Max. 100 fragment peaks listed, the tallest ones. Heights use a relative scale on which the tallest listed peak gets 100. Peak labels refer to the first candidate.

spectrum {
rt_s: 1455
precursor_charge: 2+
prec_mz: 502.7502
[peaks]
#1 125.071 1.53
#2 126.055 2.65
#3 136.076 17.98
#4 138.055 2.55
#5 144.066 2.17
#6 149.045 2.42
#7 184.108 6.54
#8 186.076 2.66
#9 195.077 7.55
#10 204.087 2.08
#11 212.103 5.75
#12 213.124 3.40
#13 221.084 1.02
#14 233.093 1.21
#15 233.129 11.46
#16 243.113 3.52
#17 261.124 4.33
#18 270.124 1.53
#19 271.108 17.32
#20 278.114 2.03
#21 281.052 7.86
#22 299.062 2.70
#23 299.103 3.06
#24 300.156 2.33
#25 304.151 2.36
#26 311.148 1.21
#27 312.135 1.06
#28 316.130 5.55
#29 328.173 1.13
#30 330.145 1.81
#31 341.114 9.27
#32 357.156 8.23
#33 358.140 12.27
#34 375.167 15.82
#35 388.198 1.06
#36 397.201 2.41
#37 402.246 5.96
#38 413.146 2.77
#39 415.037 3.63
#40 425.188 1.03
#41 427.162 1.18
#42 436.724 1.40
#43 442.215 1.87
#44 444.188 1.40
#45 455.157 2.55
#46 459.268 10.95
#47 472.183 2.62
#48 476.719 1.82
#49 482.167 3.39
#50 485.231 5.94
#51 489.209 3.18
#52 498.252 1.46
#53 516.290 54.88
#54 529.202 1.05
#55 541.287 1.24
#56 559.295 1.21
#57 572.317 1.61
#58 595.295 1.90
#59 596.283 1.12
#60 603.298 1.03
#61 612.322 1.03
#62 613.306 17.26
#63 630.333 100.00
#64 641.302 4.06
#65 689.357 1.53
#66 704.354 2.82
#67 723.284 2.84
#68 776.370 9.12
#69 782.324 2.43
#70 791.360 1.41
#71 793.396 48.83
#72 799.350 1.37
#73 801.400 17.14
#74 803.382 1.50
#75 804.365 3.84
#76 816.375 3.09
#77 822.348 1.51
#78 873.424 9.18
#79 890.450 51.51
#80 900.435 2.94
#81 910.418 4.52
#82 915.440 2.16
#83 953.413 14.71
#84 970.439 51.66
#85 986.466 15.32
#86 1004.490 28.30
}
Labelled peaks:
m/z 402.25: y(4)
m/z 459.27: y(5)
m/z 516.29: y(6)
m/z 630.33: y(7)
m/z 793.40: y(8)
m/z 397.20: y(8)(2+)
m/z 890.45: y(9)
m/z 212.10: b(2)
m/z 375.17: b(3)
m/z 489.21: b(4)
m/z 816.38: b(8)
m/z 915.44: b(9)
m/z 613.31: y(7)-17
m/z 776.37: y(8)-17
m/z 873.42: y(9)-17
m/z 195.08: b(2)-17
m/z 357.16: b(3)-18
m/z 358.14: b(3)-17
m/z 472.18: b(4)-17
m/z 529.20: b(5)-17
m/z 799.35: b(8)-17
m/z 184.11: a(2)
m/z 1004.49: precursor
m/z 233.13: internal PY-28
m/z 261.12: internal PY
m/z 278.11: internal YN
m/z 328.17: internal GGGR
m/z 136.08: imm Y
Sequence: NPYNGGGRVA
Confidence in the match: almost certain
Chemical formula: C42H65N15O14
Theoretical neutral mass: 1003.4835 Da
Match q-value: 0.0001
From protein: Protein mono-ADP-ribosyltransferase PARP14 (PARP14, Q460N5)
Location: 250-259
Protein's organism: Homo sapiens
Order taken from the database: G7-R8

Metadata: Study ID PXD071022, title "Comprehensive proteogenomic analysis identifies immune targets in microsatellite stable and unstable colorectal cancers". Material from Homo sapiens was analysed. Keep in mind that nobody digested this sample with a protease before measuring it. Which instrument? Orbitrap Ascend.